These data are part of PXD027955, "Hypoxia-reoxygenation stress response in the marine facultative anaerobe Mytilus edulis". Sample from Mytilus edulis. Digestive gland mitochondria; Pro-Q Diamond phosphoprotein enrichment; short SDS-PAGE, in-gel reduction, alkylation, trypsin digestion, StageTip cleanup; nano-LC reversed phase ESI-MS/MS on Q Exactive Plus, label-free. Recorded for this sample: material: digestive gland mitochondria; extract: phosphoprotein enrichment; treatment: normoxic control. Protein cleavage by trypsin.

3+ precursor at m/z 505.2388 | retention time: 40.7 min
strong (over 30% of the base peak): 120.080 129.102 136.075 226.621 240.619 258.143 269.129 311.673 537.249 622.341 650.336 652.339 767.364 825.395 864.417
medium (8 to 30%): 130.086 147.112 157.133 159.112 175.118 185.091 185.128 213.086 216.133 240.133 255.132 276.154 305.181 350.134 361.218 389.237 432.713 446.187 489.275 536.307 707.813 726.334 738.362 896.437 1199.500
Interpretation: VSKDDSGSSDFIEK [99%]
Molecular formula: C63H100N16O27 | Theoretical neutral mass: 1512.6944 Da | Mass error: +0.1 ppm | Share of listed intensity explained: 35% | Cleavages seen: 8 of 13 | Precursor neutral mass: 1512.695 Da | Order taken from the database: S2-K3, D4-G7, S9-D10
Explained peaks: 129.102 y1-H2O | 120.080 Imm-F | 825.395 y7 | 258.143 y2-H2O | 147.112 y1 | 276.154 y2 | 738.362 y6 | 536.307 y4 | 130.086 y1-NH3 | 389.237 y3 | 350.134 internal SDF | 1199.500 y11 | 159.112 a2 | 446.187 internal SKDD | 707.813 y13^2+